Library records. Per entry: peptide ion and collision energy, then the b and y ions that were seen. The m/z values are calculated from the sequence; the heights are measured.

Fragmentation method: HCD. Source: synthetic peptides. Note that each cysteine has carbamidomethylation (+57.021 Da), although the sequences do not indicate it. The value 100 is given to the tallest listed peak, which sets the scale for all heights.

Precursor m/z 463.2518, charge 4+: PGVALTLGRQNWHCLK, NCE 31
[147.1128, 51] "y1";
[155.0815, 52] "b2";
[254.1499, 33] "b3";
[260.1969, 10] "y2";
[279.1469, 5] "y4++";
[325.1870, 58] "b4";
[420.2275, 41] "y3";
[437.8961, 8] "y10+++";
[438.2711, 24] "b5";
[471.5787, 11] "y11+++";
[509.2734, 9] "y12+++";
[539.3188, 10] "b6";
[554.3171, 15] "b11++";
[557.2864, 36] "y4";
[584.9824, 12] "y15+++";
[599.7985, 84] "y9++";
[647.3568, 10] "b12++";
[656.3406, 95] "y10++";
[706.8644, 100] "y11++";
[763.4064, 49] "y12++";
[798.9250, 87] "y13++"

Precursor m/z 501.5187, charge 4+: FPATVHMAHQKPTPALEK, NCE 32
[147.1128, 27] "y1";
[245.1284, 12] "b2";
[276.1554, 14] "y2";
[279.1683, 15] "y5++";
[316.1656, 3] "b3";
[327.1739, 4] "b6++";
[378.2185, 17] "y7++";
[383.5523, 2] "y10+++";
[389.2395, 11] "y3";
[392.6942, 2] "b7++";
[416.8817, 2] "b11+++";
[417.2133, 6] "b4";
[428.2127, 4] "b8++";
[442.2660, 7] "y8++";
[450.9115, 4] "y12+++";
[496.5978, 18] "y13+++";
[496.7422, 2] "b9++";
[516.2817, 2] "b5";
[529.6205, 9] "y14+++";
[557.3293, 77] "y5";
[560.7715, 2] "b10++";
[563.3031, 19] "y15+++";
[574.8248, 18] "y10++";
[576.6398, 2] "b16+++";
[586.9822, 54] "y16+++";
[610.3433, 19] "y11++";
[619.3331, 70] "y17+++";
[619.6541, 76] "b17+++";
[653.3406, 4] "b6";
[658.3770, 8] "y6";
[675.8635, 21] "y12++";
[723.8691, 2] "b13++";
[744.3930, 38] "y13++";
[755.4298, 100] "y7";
[793.9272, 15] "y14++";
[807.9141, 3] "b15++";
[844.4510, 23] "y15++";
[864.4561, 2] "b16++";
[879.9696, 15] "y16++";
[883.5247, 13] "y8";
[1011.5833, 5] "y9";
[1148.6422, 3] "y10";
[1219.6793, 4] "y11"

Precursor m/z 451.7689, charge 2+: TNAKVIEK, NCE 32
[147.1128, 100] "y1";
[216.0979, 65] "b2";
[276.1554, 40] "y2";
[389.2395, 40] "y3";
[401.2451, 37] "y7++";
[488.3079, 32] "y4";
[514.2984, 29] "b5";
[627.3824, 33] "b6";
[687.4399, 94] "y6"

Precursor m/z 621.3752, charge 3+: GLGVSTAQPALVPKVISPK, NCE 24
[147.1128, 4] "y1";
[171.1128, 14] "b2";
[228.1343, 24] "b3";
[244.1656, 3] "y2";
[327.2027, 17] "b4";
[331.1976, 2] "y3";
[384.7525, 1] "y7++";
[414.2347, 4] "b5";
[434.2867, 1] "y8++";
[515.2824, 2] "b6";
[574.8737, 20] "y11++";
[638.9030, 5] "y12++";
[674.4216, 15] "y13++";
[724.9454, 18] "y14++";
[768.4614, 100] "y15++";
[817.9956, 8] "y16++";
[846.5063, 34] "y17++";
[867.5662, 3] "y8";
[1148.7401, 19] "y11"

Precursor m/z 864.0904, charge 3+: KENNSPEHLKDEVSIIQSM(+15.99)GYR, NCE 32
[175.1190, 13] "y1";
[258.1448, 16] "b2";
[395.2037, 7] "y3";
[468.7121, 15] "b8++";
[525.2542, 16] "b9++";
[542.2391, 13] "y4";
[589.3016, 15] "b10++";
[646.8151, 17] "b11++";
[711.3364, 20] "b12++";
[757.3298, 19] "y6";
[760.8706, 34] "b13++";
[771.3851, 18] "y13++";
[804.3867, 16] "b14++";
[827.9271, 8] "y14++";
[860.9286, 21] "b15++";
[870.4138, 36] "y7";
[936.4170, 16] "b8";
[1049.5011, 21] "b9";
[1070.5299, 36] "y9";
[1098.5337, 100] "b19++";
[1167.0631, 10] "y20++";
[1231.5845, 11] "y21++";
[1298.6409, 8] "y11";
[1413.6678, 14] "y12"

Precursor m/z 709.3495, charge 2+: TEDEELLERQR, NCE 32
[175.1190, 21] "y1";
[231.0975, 19] "b2";
[303.1775, 12] "y2";
[346.1245, 15] "b3";
[351.2063, 2] "y5++";
[407.7483, 23] "y6++";
[459.2786, 18] "y3";
[472.2696, 25] "y7++";
[475.1671, 7] "b4";
[536.7909, 100] "y8++";
[588.3212, 4] "y4";
[594.3044, 44] "y9++";
[604.2097, 9] "b5";
[658.8257, 7] "y10++";
[717.2938, 6] "b6";
[814.4894, 4] "y6";
[830.3778, 2] "b7";
[943.5320, 2] "y7";
[959.4204, 2] "b8";
[1072.5746, 1] "y8";
[1115.5215, 7] "b9";
[1187.6014, 4] "y9";
[1243.5801, 7] "b10"

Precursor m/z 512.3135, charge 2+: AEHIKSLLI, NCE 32
[132.1019, 100] "y1";
[245.1860, 52] "y2";
[338.1459, 64] "b3";
[412.2737, 30] "y7++";
[446.7662, 35] "b8++";
[451.2299, 36] "b4";
[779.4410, 26] "b7";
[892.5251, 36] "b8"

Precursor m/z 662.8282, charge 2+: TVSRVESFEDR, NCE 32
[175.1190, 100] "y1";
[201.1234, 21] "b2";
[288.1554, 3] "b3";
[290.1459, 85] "y2";
[419.1885, 4] "y3";
[444.2565, 12] "b4";
[519.2542, 3] "y8++";
[543.3250, 2] "b5";
[562.7702, 6] "y9++";
[566.2569, 6] "y4";
[612.3044, 2] "y10++";
[653.2889, 34] "y5";
[672.3675, 23] "b6";
[759.3995, 8] "b7";
[782.3315, 19] "y6";
[881.4000, 26] "y7";
[906.4680, 14] "b8";
[1035.5105, 55] "b9";
[1150.5375, 66] "b10"

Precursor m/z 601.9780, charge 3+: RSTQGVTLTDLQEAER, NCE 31
[175.1190, 26] "y1";
[265.6377, 5] "b5++";
[304.1616, 4] "y2";
[315.1719, 4] "b6++";
[365.6957, 39] "b7++";
[373.1956, 4] "y6++";
[375.1987, 31] "y3";
[472.7616, 9] "b9++";
[473.2467, 17] "b4";
[504.2412, 52] "y4";
[530.2681, 59] "b5";
[530.2751, 59] "b10++";
[629.3365, 82] "b6";
[632.2998, 80] "y5";
[730.3730, 85] "y13++";
[730.3842, 85] "b7";
[745.3839, 57] "y6";
[843.4683, 32] "b8";
[860.4108, 73] "y7";
[961.4585, 100] "y8";
[1059.5430, 47] "b10";
[1074.5426, 18] "y9";
[1172.6270, 5] "b11";
[1175.5902, 17] "y10"

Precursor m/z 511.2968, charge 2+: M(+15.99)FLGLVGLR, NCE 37
[175.1190, 16] "y1";
[288.2030, 2] "y2";
[295.1111, 21] "b2";
[345.2245, 15] "y3";
[408.1952, 15] "b3";
[444.2929, 21] "y4";
[465.2166, 2] "b4";
[557.3770, 11] "y5";
[614.3984, 100] "y6";
[727.4825, 64] "y7";
[874.5509, 15] "y8"

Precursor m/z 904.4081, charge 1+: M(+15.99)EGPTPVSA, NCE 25
[277.0853, 14] "b2";
[334.1067, 11] "b3";
[373.2082, 62] "y4";
[431.1595, 2] "b4";
[474.2558, 3] "y5";
[532.2072, 100] "b5";
[571.3086, 23] "y6";
[628.3301, 61] "y7";
[629.2599, 3] "b6";
[728.3284, 85] "b7";
[757.3727, 3] "y8";
[815.3604, 23] "b8"

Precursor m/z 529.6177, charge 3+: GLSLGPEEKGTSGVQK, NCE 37
[147.1128, 23] "y1";
[171.1128, 53] "b2";
[258.1448, 66] "b3";
[275.1714, 19] "y2";
[374.2398, 3] "y3";
[402.7323, 3] "y8++";
[428.2504, 1] "b5";
[431.2613, 7] "y4";
[456.2453, 1] "b9++";
[467.2536, 4] "y9++";
[518.2933, 11] "y5";
[531.7749, 3] "y10++";
[535.2798, 1] "b11++";
[580.3013, 44] "y11++";
[608.8120, 100] "y12++";
[619.3409, 7] "y6";
[654.3457, 1] "b7";
[656.8408, 2] "b14++";
[665.3541, 15] "y13++";
[676.3624, 50] "y7";
[708.8701, 32] "y14++";
[804.4574, 22] "y8";
[933.5000, 15] "y9";
[1062.5426, 8] "y10";
[1159.5953, 4] "y11";
[1216.6168, 8] "y12"

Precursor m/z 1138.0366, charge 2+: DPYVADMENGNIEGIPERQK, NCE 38
[213.0870, 41] "b2";
[376.1503, 100] "b3";
[431.2725, 7] "y3";
[475.2187, 29] "b4";
[546.2559, 10] "b5";
[657.3679, 86] "y5";
[827.4734, 36] "y7";
[956.5160, 10] "y8";
[1069.6000, 6] "y9";
[1240.6644, 10] "y11";
[1354.7074, 7] "y12";
[1483.7500, 8] "y13";
[1614.7904, 8] "y14"